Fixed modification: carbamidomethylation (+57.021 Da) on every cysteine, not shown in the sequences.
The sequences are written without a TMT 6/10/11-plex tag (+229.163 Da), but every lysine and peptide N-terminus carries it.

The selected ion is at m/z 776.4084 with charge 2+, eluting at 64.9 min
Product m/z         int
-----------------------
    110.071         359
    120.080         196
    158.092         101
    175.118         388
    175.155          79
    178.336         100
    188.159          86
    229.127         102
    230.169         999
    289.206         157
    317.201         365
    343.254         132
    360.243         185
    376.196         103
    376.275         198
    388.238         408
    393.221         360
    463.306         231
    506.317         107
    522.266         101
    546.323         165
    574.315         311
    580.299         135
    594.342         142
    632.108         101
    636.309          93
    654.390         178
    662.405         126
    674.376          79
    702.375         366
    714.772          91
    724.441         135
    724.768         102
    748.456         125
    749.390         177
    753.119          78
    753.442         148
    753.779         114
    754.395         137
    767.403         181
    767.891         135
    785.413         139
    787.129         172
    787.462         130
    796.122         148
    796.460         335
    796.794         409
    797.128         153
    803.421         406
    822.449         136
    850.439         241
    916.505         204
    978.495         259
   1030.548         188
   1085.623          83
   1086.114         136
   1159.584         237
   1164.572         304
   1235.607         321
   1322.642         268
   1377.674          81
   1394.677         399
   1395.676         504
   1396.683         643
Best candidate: SAWQTLNEFAR, probability 0.99
Calculated monoisotopic mass: 1550.8044 Da
Share of listed intensity explained: 53%
Backbone bonds with an ion: 9 of 10
From protein: SEC23-interacting protein (SEC23IP, Q9Y6Y8)
Protein positions: 880-890
Identified fragments: 175.118 (y1) | 393.221 (y3) | 522.266 (y4) | 636.309 (y5) | 749.390 (y6) | 850.439 (y7) | 978.495 (y8) | 1164.572 (y9) | 1235.607 (y10) | 317.201 (b1) | 388.238 (b2) | 574.315 (b3) | 702.375 (b4) | 803.421 (b5) | 916.505 (b6) | 1030.548 (b7) | 1159.584 (b8) | 158.092 (y1-NH3) | 229.127 (y2-NH3) | 376.196 (y3-NH3) | 785.413 (b5-H2O) | 289.206 (a1) | 360.243 (a2) | 546.323 (a3) | 674.376 (a4) | 767.403 (p-H2O++) | 767.891 (p-NH3++) | 120.080 (immonium F) | 230.169 (tag ion)

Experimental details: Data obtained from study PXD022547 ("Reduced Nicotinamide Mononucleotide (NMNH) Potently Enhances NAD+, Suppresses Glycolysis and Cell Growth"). The sample is from Homo sapiens. Recorded for this sample: material: cultured cells. Proteolytic enzyme: trypsin. Spectra from Orbitrap Fusion Lumos, fragmentation method HCD.